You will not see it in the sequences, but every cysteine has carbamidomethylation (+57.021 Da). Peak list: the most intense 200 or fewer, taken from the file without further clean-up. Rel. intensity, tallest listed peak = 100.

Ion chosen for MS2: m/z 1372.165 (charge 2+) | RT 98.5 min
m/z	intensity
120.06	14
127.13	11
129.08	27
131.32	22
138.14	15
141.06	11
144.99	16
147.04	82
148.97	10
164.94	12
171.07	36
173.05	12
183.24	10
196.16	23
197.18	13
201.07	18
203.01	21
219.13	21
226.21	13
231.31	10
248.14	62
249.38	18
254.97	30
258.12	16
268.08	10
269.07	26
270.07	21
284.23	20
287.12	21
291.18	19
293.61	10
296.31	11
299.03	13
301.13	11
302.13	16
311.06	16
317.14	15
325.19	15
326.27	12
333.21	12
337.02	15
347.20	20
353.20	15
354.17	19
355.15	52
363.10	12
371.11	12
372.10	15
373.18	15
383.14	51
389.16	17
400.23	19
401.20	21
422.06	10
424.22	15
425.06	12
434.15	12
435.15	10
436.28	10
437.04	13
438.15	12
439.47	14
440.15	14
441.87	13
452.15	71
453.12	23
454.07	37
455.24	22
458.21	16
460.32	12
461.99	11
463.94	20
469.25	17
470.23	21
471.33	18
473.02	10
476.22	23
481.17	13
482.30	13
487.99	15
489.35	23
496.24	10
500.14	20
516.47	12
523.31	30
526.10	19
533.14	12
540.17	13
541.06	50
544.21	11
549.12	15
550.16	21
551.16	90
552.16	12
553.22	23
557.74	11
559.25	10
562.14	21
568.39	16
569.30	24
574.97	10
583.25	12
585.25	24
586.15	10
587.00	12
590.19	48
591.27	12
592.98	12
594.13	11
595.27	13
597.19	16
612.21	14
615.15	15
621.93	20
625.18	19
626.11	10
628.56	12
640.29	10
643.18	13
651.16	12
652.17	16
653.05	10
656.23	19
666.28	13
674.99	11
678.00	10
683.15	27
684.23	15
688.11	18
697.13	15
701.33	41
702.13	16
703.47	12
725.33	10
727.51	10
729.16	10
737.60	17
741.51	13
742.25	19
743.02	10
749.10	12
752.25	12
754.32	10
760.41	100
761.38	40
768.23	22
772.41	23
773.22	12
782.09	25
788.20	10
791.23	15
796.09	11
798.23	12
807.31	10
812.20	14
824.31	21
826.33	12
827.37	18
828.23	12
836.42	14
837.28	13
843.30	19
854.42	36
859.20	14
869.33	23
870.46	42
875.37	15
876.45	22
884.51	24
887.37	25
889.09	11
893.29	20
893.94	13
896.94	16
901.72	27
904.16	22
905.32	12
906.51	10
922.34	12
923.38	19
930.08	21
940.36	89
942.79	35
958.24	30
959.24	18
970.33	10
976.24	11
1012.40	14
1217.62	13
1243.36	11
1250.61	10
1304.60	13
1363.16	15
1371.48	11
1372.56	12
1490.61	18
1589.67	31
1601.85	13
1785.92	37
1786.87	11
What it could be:
- QGTLSVDGEAPVVGESPSGTDGLNLDTK | 90%
Modifications: none
Calculated monoisotopic mass: 2742.3196 Da
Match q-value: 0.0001
Protein match: Agrin (Agrn, A2ASQ1)
Taxon: Mus musculus
Neutral mass: 2742.315 Da
Stretches of unproven order: Q1-T3, S5-D7, G8-E9, P11-V12, G14-E15, P17-T20
What each peak is:
760.41: y7+
940.36: b10-H2O+
147.04: y1+
248.14: y2+
383.14: b4-NH3+
590.19: y5+
701.33: b7+
761.38: y7+ 13C
1785.92: y18+
1589.67: y16+
958.24: b10+
129.08: y1-H2O+
269.07: b3-H2O+
887.37: b9+
569.30: b6-NH3+
869.33: b9-H2O+
476.22: y4+
470.23: b5-NH3+
287.12: b3+
400.23: b4+
1490.61: y15+
959.24: b10+ 13C
469.25: b5-H2O+
458.21: y4-H2O+
702.13: b7+ 13C
875.37: y8+
1363.16: parent-H2O++
1304.60: y13+
1217.62: y12+
703.47: y6+
363.10: y3+
591.27: y5+ 13C
1786.87: y18+ 13C

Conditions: The sample was prepared from Mus musculus. Recorded for this sample: material: foetal testis; time: embryonic day 16.5; genotype: Spocd1 HA-tagged (Spocd1HA/+); treatment: benzonase; extract: anti-HA immunoprecipitation. Digested with trypsin. MS instrument: Orbitrap Fusion Lumos | fragmentation: HCD. Fragment masses are of low resolution, good to about 0.5 m/z.